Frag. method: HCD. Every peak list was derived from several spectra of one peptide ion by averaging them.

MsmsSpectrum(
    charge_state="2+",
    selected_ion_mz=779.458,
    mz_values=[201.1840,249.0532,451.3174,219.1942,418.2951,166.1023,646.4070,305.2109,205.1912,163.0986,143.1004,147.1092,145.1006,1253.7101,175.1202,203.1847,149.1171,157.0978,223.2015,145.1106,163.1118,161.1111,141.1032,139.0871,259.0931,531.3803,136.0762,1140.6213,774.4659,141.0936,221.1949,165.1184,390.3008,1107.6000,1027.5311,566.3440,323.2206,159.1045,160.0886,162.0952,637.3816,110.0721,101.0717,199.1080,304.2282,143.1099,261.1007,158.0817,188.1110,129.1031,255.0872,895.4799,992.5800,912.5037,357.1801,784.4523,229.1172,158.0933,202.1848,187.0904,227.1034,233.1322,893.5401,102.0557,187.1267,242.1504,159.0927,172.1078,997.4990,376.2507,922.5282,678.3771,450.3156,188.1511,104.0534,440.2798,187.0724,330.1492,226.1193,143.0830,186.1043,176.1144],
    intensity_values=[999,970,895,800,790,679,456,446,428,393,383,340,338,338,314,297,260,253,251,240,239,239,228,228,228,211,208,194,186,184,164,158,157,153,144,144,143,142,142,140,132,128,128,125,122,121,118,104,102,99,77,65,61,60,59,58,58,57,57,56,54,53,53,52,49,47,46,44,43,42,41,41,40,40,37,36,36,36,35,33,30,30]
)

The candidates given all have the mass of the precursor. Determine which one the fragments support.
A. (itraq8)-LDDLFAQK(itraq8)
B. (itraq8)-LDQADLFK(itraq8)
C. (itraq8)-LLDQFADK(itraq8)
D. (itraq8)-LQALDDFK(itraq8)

(itraq8)-LLDQFADK(itraq8), labeled C.

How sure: 0.99
Peak annotations: 451.32: y1 +K(itraq8); 566.34: y2 +D; 637.38: y3 +A; 784.45: y4 +F; 912.50: y5 +Q; 1027.53: y6 +D; 1140.62: y7 +L; 418.30: b1 +(itraq8)-L; 531.38: b2 +L; 646.41: b3 +D; 774.47: b4 +Q; 992.58: b6 +FA; 1107.60: b7 +D; 895.48: y5-NH3; 390.30: a1; 357.18: internal LDQ; 101.07: immonium Q; 305.21: intact tag